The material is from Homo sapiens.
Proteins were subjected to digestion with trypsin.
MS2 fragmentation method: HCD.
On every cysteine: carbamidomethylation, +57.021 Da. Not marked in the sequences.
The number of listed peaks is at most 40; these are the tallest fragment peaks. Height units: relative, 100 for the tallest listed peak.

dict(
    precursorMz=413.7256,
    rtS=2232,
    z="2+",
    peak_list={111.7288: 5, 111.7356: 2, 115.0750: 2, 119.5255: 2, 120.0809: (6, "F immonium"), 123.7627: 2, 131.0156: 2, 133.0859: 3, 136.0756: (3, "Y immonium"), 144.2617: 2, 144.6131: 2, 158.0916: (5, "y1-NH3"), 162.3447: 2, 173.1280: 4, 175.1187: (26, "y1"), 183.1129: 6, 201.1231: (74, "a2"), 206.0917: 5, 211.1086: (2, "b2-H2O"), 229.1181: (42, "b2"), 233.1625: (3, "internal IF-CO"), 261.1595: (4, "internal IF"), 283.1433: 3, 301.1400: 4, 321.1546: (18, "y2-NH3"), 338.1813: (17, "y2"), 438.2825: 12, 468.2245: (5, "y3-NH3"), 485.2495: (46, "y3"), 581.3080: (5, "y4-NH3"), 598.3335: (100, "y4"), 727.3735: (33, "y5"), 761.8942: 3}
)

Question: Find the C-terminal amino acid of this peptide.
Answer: R (arginine).

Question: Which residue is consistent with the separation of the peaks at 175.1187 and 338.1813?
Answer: The observed gap, 163.0626, agrees with the residue mass of tyrosine (Y), 163.0633.

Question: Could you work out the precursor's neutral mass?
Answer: Multiplying (m/z − 1.00728) by 2 gives a neutral mass of 825.437 Da.

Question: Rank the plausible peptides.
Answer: VEIFYR (0.95)

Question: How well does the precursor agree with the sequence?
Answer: From the calculated m/z, 413.7265, an error of -2.2 ppm follows.

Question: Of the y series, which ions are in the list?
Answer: y1, y2, y3, y4 and y5.

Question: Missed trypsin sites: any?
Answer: No missed cleavages.